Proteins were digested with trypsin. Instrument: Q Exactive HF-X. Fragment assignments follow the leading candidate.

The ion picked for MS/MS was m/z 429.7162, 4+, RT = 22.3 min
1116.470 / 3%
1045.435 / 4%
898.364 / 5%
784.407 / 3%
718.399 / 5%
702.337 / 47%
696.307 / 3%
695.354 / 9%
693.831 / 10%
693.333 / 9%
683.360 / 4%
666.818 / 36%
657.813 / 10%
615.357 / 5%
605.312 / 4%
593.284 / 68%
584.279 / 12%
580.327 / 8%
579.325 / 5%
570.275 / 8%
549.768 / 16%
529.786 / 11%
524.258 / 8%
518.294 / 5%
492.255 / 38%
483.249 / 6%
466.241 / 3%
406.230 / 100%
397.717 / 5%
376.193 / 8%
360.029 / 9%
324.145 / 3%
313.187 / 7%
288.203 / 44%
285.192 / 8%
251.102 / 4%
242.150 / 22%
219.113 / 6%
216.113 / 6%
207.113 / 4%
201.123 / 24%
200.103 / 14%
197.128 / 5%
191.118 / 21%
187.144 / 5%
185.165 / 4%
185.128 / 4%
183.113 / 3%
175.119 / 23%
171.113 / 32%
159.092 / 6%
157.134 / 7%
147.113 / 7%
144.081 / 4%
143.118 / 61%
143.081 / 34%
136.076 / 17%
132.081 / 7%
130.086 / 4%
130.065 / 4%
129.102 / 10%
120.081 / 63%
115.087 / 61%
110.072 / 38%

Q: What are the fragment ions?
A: 175.119 [y1]; 288.203 [y2]; 518.294 [y4]; 406.230 [y6++]; 492.255 [y8++]; 549.768 [y9++]; 593.284 [y10++]; 666.818 [y11++]; 702.337 [y12++]; 143.081 [b2]; 200.103 [b3]; 313.187 [b4]; 397.717 [y6-NH3++]; 483.249 [y8-H2O++]; 584.279 [y10-H2O++]; 657.813 [y11-H2O++]; 693.333 [y12-H2O++]; 115.087 [a2]; 285.192 [a4]; 143.118 [internal-GL-CO]; 157.134 [internal-LA-CO]; 171.113 [internal-GL]; 185.128 [internal-LA]; 191.118 [internal-AF-CO]; 219.113 [internal-AF]; 242.150 [internal-AGL]; 524.258 [internal-HRTE]; 110.072 [immonium H]; 120.081 [immonium F]; 693.831 [y12-H2O++ iso1]

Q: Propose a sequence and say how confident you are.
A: AAGLAFSDGDHRTEIR (99%)

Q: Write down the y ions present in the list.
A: y1, y2, y4, y6, y8, y9, y10, y11 and y12.

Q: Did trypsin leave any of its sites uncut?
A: Cleavage did not occur after R12; the total is 1.